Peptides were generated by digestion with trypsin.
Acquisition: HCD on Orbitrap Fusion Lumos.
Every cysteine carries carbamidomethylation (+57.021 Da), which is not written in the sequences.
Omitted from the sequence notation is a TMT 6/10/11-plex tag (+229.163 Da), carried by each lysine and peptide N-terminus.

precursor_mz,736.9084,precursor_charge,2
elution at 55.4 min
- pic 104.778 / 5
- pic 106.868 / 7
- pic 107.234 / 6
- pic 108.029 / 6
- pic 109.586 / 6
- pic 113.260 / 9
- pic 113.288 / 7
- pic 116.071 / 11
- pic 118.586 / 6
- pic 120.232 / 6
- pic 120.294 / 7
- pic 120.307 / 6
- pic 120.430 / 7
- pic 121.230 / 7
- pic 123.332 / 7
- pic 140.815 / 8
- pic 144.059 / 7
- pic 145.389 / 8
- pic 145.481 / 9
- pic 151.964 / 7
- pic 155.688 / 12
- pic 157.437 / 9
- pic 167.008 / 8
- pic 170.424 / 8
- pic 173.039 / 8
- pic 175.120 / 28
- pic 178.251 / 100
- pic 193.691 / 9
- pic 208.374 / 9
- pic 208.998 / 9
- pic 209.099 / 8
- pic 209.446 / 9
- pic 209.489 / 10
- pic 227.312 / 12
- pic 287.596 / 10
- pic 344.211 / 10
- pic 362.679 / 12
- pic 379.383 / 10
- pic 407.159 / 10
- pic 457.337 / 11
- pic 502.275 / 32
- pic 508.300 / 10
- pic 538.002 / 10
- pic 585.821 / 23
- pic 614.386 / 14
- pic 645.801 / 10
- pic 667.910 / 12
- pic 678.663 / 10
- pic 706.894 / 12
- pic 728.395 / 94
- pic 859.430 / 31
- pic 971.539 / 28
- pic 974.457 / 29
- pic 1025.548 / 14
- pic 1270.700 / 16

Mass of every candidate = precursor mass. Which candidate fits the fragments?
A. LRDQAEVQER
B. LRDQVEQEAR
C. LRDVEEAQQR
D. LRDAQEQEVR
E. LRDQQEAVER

C, sequence LRDVEEAQQR. Matched b and y ions by option: 4 for A, 4 for B, 7 for C, 4 for D and 4 for E.

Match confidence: 0.98
Matched peaks: 175.12 y1, 502.28 y4, 585.82 b8++, 614.39 b3, 728.40 precursor-NH3++, 859.43 y7, 971.54 b6, 974.46 y8, 1025.55 b7-NH3